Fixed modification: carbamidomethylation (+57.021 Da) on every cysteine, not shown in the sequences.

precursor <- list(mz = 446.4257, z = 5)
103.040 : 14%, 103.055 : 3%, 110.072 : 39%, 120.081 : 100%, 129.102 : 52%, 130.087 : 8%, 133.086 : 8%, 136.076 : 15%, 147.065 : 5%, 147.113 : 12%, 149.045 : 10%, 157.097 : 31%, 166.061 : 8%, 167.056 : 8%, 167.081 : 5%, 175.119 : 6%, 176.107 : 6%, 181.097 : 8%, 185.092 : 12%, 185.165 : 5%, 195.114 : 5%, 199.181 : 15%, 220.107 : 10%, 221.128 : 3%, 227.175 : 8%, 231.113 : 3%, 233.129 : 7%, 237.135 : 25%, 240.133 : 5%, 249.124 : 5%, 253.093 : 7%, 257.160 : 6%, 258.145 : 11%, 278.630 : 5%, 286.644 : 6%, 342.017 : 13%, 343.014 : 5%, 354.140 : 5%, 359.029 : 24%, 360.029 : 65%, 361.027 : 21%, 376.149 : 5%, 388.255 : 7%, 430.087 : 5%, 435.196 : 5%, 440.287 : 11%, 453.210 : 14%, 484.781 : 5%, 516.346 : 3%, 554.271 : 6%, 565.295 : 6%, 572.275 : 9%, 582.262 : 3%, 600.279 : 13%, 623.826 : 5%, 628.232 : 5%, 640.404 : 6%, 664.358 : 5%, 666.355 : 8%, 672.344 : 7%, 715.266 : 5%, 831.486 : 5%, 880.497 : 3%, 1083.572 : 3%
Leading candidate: VHTDFTPSPYDHDSLKLQK [0.99]
Mods: none; Chemical formula: C100H150N26O32; Calculated mass: 2227.0909 Da; Cleavages seen: 11 of 18; Source protein: SAM and SH3 domain-containing protein 3 (SASH3, O75995); Observed mass: 2227.092 Da
What each peak is: 147.113 y1, 388.255 y3, 516.346 y4, 831.486 y7, 484.781 y8(2+), 1083.572 y9, 623.826 y10(2+), 672.344 y11(2+), 237.135 b2, 453.210 b4, 600.279 b5, 129.102 y1-H2O, 130.087 y1-NH3, 257.160 y2-H2O, 258.145 y2-NH3, 435.196 b4-H2O, 582.262 b5-H2O, 354.140 internal-HTD, 376.149 internal-PYD, 628.232 internal-PYDHD, 715.266 internal-PYDHDS, 110.072 immonium H, 120.081 immonium F, 136.076 immonium Y

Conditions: The sample was taken from Homo sapiens. Experimental condition: material: peripheral blood mononuclear cells; treatment: inflammatory stimulation; extract: cytoplasmic protein fraction; method: Q Exactive, shotgun LC-MS/MS. Protease: trypsin. Fragment ions were generated by HCD.